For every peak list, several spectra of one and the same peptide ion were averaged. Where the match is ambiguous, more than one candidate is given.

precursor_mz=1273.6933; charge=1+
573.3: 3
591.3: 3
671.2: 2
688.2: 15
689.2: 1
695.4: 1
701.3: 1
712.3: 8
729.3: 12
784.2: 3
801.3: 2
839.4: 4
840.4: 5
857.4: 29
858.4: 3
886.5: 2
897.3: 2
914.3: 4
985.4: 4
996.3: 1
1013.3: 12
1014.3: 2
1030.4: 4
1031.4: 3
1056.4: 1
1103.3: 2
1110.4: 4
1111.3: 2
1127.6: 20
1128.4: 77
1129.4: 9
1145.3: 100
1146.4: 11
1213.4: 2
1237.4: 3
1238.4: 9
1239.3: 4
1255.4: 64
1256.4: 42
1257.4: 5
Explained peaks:
- 688.2: b6
- 689.2: b6 isotope
- 857.4: y7
- 858.4: y7 isotope
- 1013.3: b9
- 1014.3: b9 isotope
- 1127.6: b10
- 1255.4: parent-H2O
Call: LGMDRDIIVNK
Certainty: confident, 99%
Mods: none
Monoisotopic mass: 1272.6860 Da
Matched intensity: 30%
Order not shown by the fragments: L1-D4, R5-D6, I7-V9

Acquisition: Origin (species): Escherichia coli. MS2 fragmentation method: CID. Fragment masses are of low resolution, good to about 0.5 m/z.